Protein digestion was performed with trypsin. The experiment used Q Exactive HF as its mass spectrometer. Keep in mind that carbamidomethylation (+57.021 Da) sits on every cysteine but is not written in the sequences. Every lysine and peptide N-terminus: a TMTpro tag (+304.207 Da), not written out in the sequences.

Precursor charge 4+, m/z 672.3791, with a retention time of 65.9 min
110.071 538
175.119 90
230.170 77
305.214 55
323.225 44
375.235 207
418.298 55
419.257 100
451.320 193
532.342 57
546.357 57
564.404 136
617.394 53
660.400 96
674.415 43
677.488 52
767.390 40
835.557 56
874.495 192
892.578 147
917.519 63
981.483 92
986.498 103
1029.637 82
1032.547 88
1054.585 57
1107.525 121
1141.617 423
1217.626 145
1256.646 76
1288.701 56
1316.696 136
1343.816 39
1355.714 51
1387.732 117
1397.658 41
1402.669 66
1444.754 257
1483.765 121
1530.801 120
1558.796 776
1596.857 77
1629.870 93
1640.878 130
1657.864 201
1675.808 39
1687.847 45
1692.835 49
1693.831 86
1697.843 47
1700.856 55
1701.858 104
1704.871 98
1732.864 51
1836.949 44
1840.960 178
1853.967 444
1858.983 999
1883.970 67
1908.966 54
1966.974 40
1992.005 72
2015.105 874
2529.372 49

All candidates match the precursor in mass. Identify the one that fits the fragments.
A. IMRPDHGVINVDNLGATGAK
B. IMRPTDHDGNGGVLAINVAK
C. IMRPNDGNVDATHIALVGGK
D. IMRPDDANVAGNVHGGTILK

It's D: IMRPDDANVAGNVHGGTILK. A count of matched b and y ions gives 4 for A, 2 for B, 2 for C and 16 for D.

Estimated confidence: confident, 99%
Ion assignments:
110.071 → imm H
305.214 → cleaved tag
418.298 → b1
451.320 → y1
564.404 → y2
677.488 → y3
835.557 → y5
892.578 → y6
917.519 → b5
1029.637 → y7
1032.547 → b6
1217.626 → b8
1288.701 → a9
1316.696 → b9
1387.732 → b10
1444.754 → b11
1530.801 → a12
1558.796 → b12
1629.870 → a13
1657.864 → b13
1908.966 → b16
1992.005 → b17-H2O